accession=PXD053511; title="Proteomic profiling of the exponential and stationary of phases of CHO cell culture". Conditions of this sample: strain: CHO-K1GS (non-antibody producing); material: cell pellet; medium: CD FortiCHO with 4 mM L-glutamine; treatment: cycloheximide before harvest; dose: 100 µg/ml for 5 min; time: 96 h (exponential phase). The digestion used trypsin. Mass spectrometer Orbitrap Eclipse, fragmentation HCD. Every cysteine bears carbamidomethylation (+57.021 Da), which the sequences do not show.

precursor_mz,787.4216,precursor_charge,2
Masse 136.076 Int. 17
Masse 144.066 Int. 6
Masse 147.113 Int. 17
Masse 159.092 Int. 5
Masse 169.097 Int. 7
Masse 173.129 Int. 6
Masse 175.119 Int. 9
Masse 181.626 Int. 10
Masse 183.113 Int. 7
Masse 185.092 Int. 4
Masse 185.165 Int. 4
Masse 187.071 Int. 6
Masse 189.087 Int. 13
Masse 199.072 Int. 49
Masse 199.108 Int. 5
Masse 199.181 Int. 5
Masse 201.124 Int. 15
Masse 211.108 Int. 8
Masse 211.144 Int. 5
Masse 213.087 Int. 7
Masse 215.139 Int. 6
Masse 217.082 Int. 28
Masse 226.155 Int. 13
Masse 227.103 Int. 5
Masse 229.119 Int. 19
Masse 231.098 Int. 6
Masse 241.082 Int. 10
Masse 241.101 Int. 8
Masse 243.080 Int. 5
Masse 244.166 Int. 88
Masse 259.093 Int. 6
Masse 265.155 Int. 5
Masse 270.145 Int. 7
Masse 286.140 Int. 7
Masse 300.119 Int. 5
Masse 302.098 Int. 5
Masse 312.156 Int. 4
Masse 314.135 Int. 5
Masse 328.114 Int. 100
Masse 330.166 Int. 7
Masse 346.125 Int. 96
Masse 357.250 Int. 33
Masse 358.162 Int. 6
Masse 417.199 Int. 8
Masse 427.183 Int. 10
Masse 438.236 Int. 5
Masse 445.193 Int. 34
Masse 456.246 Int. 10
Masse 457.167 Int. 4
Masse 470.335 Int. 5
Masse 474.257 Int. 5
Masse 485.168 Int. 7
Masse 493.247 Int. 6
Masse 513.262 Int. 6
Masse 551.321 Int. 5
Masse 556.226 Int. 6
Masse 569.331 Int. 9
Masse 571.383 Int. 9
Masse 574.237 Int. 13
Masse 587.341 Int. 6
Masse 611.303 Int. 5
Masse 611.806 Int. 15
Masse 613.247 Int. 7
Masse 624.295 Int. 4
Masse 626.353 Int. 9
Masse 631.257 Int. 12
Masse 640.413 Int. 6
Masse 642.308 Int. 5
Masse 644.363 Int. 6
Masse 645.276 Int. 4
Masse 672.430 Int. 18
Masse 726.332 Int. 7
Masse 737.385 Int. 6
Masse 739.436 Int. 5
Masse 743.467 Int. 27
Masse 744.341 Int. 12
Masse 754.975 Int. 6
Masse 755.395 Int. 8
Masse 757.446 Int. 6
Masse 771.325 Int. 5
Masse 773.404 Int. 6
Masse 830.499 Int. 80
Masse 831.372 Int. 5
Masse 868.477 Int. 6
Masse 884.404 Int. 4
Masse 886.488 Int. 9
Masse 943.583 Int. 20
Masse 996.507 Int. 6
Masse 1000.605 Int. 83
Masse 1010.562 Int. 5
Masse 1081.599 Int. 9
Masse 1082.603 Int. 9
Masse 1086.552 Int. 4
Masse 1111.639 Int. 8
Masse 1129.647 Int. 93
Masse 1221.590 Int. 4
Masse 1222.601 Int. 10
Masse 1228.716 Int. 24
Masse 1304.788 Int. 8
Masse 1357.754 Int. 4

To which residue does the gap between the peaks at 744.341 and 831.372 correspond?
Peak-to-peak difference 87.031; matches serine (S), residue mass 87.032.

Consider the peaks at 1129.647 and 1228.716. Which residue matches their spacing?
The gap amounts to 99.069; the matching residue is valine (V) at residue mass 99.068.

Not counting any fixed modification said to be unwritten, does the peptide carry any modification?
The answer is no.

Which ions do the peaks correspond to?
y1 147.113, y2 244.166, y3 357.250, y4 470.335, y5 571.383, y6 672.430, y7 743.467, y8 830.499, y9 943.583, y10 1000.605, y11 1129.647, y12 1228.716, y13 1357.754, b2 217.082, b3 346.125, b4 445.193, b5 574.237, b6 631.257, b7 744.341, b8 831.372, y2-H2O 226.155, y11-H2O 1111.639, b2-H2O 199.072, b3-H2O 328.114, b4-H2O 427.183, b5-H2O 556.226, b6-H2O 613.247, b7-H2O 726.332, b9-H2O 884.404, a2 189.087, a4 417.199, int. LS-CO 173.129, int. LS-H2O 183.113, int. EG 187.071, int. LS 201.124, int. EV-H2O 211.108, int. LP 211.144, int. TE-H2O 213.087, int. TL 215.139, int. EV 229.119, int. TE 231.098, int. VEG 286.140, int. TEV-H2O 312.156, int. TEV 330.166, int. EVE 358.162

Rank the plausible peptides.
DTEVEGLSATTLLPK (high, 99%)

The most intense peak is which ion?
Assignment for m/z 328.114: b3-H2O, i.e. the first 3 residues (DTE), charge 1+ after loss of water.

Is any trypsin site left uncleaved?
No site was missed.

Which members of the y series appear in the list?
y1, y2, y3, y4, y5, y6, y7, y8, y9, y10, y11, y12 and y13.

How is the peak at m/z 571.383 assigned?
m/z 571.383, ion y5, the last 5 residues (TLLPK), charge 1+.